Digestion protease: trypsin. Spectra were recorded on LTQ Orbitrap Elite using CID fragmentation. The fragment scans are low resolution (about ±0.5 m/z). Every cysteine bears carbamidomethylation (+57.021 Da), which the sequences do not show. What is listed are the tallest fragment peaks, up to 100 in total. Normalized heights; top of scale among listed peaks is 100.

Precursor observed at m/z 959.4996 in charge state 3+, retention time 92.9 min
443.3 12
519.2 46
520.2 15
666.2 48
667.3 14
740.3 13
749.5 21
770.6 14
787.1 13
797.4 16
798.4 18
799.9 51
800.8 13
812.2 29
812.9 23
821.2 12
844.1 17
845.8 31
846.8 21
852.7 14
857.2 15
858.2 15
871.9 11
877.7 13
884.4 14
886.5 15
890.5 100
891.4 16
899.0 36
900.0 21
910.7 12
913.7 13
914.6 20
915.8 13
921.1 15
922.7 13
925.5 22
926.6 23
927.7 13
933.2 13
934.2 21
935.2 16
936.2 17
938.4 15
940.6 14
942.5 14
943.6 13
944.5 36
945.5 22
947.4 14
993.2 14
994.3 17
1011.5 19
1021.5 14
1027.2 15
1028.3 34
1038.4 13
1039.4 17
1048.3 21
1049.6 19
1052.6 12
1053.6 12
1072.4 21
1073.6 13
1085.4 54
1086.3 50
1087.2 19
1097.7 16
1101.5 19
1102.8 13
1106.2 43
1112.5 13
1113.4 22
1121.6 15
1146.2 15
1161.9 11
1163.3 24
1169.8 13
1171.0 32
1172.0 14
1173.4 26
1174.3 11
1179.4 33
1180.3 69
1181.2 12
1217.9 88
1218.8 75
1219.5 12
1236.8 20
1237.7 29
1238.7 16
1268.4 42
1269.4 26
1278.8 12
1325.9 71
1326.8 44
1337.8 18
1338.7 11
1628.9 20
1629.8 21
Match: LLDTPIKNLLDTPVK(ac)TQYDFPSCR (confidence 55%) or LLDTPIK(ac)NLLDTPVKTQYDFPSCR (confidence 45%)
These differ only in where the modification sits.
Protein match: Methylcytosine dioxygenase TET2 (TET2, Q6N021)
Taxon: Homo sapiens
Peak annotations (first sequence): 1217.9 is y20++ | 1325.9 is y22++ | 666.2 is y5 | 519.2 is y4 | 1106.2 is b19++ | 1268.4 is y21++ | 944.5 is y7 | 1179.4 is b20++ | 845.8 is y21+++ | 1173.4 is y9 | 945.5 is y7 isotope | 1072.4 is y8 | 1236.8 is b11 | 1337.8 is b12 | 520.2 is y4 isotope | 1121.6 is b10 | 852.7 is b15++ | 770.6 is y12++ | 667.3 is y5 isotope | 1112.5 is y18++ | 443.3 is b4 | 821.2 is y13++ | 1338.7 is b12 isotope | 1174.3 is y9 isotope